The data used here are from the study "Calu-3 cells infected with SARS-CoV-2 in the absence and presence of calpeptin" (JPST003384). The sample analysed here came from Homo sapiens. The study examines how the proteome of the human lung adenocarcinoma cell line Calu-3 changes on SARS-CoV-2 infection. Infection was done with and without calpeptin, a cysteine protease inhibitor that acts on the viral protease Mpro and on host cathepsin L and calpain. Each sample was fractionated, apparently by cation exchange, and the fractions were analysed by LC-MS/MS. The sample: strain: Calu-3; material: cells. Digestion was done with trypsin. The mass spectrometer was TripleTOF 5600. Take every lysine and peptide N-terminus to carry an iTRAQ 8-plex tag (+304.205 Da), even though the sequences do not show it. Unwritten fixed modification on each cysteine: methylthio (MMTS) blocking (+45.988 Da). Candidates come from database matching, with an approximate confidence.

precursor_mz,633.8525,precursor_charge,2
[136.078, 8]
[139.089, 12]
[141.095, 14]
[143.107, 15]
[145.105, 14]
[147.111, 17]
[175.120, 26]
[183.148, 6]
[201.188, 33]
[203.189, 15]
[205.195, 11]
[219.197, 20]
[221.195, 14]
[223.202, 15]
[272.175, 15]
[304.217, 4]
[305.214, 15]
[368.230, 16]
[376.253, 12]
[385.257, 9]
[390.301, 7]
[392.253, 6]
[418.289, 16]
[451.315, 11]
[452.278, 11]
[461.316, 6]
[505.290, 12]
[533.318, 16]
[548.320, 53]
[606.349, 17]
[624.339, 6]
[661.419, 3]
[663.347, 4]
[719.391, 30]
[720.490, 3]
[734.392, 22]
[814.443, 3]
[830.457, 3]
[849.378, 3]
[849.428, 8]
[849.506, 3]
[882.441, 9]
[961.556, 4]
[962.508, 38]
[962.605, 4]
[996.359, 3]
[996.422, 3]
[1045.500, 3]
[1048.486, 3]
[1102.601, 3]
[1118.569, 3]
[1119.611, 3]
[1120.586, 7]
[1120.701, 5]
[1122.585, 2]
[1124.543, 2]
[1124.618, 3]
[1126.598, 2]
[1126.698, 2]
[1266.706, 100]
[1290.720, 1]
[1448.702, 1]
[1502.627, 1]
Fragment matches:
175.120: y1
385.257: y3
548.320: y4
663.347: y5
734.392: y6
418.289: b1
533.318: b2
719.391: b4
882.441: b5
368.230: y3-NH3
390.301: a1
1266.706: precursor
136.078: Imm-Y
305.214: whole tag
First choice: LDADYPLR
Confidence in the match: very high
Formula: C50[13C]7H91N14[15N]O17
Error: -1.4 ppm
Order taken from the database: P6-L7